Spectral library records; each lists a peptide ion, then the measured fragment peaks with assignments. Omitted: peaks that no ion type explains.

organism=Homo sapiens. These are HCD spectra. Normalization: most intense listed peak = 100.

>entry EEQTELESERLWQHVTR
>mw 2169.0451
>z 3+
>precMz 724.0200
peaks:
(777.414, 100) "y12++"
(892.458, 86) "y14++"
(842.438, 81) "y13++ iso1"
(720.870, 60) "y11++"
(110.072, 55) "imm. H"
(841.934, 52) "y13++"
(956.489, 41) "y15++"
(656.353, 36) "y10++"
(369.140, 27) "b3-H2O+"
(175.120, 25) "y1+"
(241.082, 21) "b2-H2O+"
(231.097, 19) "a2+"
(947.975, 17) "y15-NH3++"
(712.353, 16) "y11-NH3++"
(512.293, 8) "y4+"
(470.186, 8) "b4-H2O+"
//
Confidence in the match: 90%

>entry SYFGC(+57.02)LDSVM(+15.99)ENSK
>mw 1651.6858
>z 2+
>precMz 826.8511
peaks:
(223.108, 100) "a2+"
(120.081, 56) "imm. F"
(251.103, 33) "b2+"
(136.076, 19) "imm. Y"
(133.043, 19) "imm. C(cam)"
(560.268, 13) "y5-CH4SO+"
(365.128, 12) "int. FGC(+57.02)"
(861.397, 12) "y8-CH4SO+"
(348.188, 12) "y3+"
(624.266, 11) "y5+"
(746.369, 11) "y7-CH4SO+"
(925.393, 10) "y8+"
(477.231, 8) "y4+"
(810.367, 8) "y7+"
(129.102, 8) "y1-H2O+"
(218.059, 7) "int. GC(+57.02)"
(1191.530, 7) "y11-CH4SO+"
(234.145, 7) "y2+"
(205.097, 6) "int. FG"
(974.479, 6) "y9-CH4SO+"
(147.113, 5) "y1+"
(459.220, 5) "y4-H2O+"
(277.085, 4) "int. M(+15.99)E"
(1038.480, 4) "y9+"
(659.336, 4) "y6-CH4SO+"
(723.339, 3) "y6+"
(130.086, 3) "y1-NH3+"
//
Confidence in the match: 99%

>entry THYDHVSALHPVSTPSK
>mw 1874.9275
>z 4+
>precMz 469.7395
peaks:
(110.072, 100) "imm. H"
(715.398, 65) "y7+"
(519.277, 64) "y5+"
(239.113, 58) "b2+"
(654.263, 43) "b5+"
(331.198, 42) "y3+"
(169.134, 40) "int. PV-CO"
(129.102, 36) "y1-H2O+"
(1024.484, 32) "b9+"
(358.202, 28) "y7++"
(147.113, 25) "y1+"
(409.221, 23) "int. SALH"
(197.129, 21) "int. PV"
(618.344, 21) "y6+"
(130.086, 19) "y1-NH3+"
(562.310, 18) "y11++"
(136.076, 14) "imm. Y"
(327.635, 10) "b5++"
(636.252, 9) "b5-H2O+"
(402.177, 9) "b3+"
(416.157, 9) "int. HYD"
(626.268, 9) "a5+"
(1006.471, 9) "b9-H2O+"
(501.265, 8) "y5-H2O+"
(251.151, 7) "int. LH"
(911.395, 7) "b8+"
//
Confidence in the match: 99%

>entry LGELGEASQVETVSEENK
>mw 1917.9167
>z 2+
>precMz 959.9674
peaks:
(606.273, 100) "y5+"
(300.156, 99) "b3+"
(1249.594, 73) "y11+"
(935.431, 58) "y8+"
(1034.505, 49) "y9+"
(1506.695, 45) "y14+"
(1320.626, 43) "y12+"
(806.390, 41) "y7+"
(171.113, 34) "b2+"
(705.341, 32) "y6+"
(1162.561, 28) "y10+"
(261.158, 24) "y2+"
(187.071, 19) "int. GE"
(413.240, 19) "b4+"
(390.199, 15) "y3+"
(599.303, 14) "b6+"
(670.343, 14) "b7+"
(372.190, 13) "y3-H2O+"
(519.241, 13) "y4+"
(1449.675, 8) "y13+"
(258.110, 8) "int. GEA"
(371.193, 7) "int. LGEA"
(357.176, 7) "int. QVE"
(581.296, 6) "b6-H2O+"
(243.135, 6) "int. EL"
(917.427, 6) "y8-H2O+"
(652.332, 6) "b7-H2O+"
(129.102, 6) "y1-H2O+"
(810.394, 5) "y15++"
(470.263, 5) "b5+"
(501.232, 5) "y4-H2O+"
(950.954, 5) "parent-H2O++"
(385.247, 5) "a4+"
(1488.678, 5) "y14-H2O+"
//
Confidence in the match: 99%